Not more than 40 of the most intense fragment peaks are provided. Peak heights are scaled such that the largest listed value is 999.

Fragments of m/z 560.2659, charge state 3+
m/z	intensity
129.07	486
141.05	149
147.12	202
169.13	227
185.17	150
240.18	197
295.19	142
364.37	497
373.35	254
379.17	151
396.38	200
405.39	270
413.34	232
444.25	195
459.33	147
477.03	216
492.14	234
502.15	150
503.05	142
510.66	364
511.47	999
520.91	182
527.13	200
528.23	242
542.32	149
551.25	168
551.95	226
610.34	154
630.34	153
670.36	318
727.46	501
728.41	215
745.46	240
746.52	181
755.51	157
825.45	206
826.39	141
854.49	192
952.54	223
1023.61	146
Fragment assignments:
mz,ion
147.12,y1
373.35,y3
510.66,y4
854.49,y7
295.19,b4++
825.45,b6
413.34,b6++
520.91,b8++
129.07,y1-H2O
670.36,b5-H2O
826.39,b6 M+1
Peptide call: KHS(+79.97)RVHQSEHPEK 85%; KHSRVHQS(+79.97)EHPEK 5%; AGGGRPSSPSPSVVS(+79.97)EK 5%
Calculated mass: 1677.7737 Da; Matched intensity: 28%; Precursor neutral mass: 1677.776 Da; Residues the ladder does not order: K1-R4, V5-H6, Q7-S8, P11-E12

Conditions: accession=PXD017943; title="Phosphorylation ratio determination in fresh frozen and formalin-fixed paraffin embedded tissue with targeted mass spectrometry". The material is from Homo sapiens. Experimental condition: material: fresh frozen brain tissue; clinical group: normal brain. The instrument was Orbitrap Fusion Lumos. Fragment masses are of low resolution, good to about 0.5 m/z.